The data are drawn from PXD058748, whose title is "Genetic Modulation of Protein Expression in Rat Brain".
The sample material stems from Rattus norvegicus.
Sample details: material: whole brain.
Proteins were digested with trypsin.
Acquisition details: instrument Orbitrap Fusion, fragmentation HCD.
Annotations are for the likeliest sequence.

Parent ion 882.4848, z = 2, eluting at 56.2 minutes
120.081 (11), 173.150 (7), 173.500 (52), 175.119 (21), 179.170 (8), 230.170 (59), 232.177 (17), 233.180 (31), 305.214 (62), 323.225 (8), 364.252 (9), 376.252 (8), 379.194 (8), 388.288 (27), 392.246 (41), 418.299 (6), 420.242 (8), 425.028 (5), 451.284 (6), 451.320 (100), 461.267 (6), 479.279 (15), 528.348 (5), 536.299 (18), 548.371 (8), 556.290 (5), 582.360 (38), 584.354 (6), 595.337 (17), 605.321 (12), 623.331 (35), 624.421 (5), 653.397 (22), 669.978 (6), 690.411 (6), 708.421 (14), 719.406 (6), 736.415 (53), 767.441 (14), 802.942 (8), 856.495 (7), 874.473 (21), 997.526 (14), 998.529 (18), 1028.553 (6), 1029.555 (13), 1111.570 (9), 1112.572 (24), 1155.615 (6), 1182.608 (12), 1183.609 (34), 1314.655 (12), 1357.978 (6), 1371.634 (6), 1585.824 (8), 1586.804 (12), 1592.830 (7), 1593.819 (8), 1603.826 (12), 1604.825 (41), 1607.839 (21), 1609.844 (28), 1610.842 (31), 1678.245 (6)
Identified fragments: 120.081 -> imm(F); 305.214 -> intact tag; 364.252 -> a1; 392.246 -> b1; 451.284 -> a2; 451.320 -> y1; 461.267 -> b2-H2O; 479.279 -> b2; 536.299 -> b3; 582.360 -> y2; 595.337 -> a4; 605.321 -> b4-H2O; 623.331 -> b4; 653.397 -> y3; 708.421 -> a5; 736.415 -> b5; 767.441 -> y4; 997.526 -> b7; 1028.553 -> y6; 1111.570 -> b8; 1182.608 -> b9
Interpretation: [TMTpro]-SSGSLFNNAMK[TMTpro] 99%
Backbone bonds with an ion: 9 of 10 | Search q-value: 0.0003 | Precursor neutral mass: 1762.955 Da | Order not fixed by the main ion series: F6-N7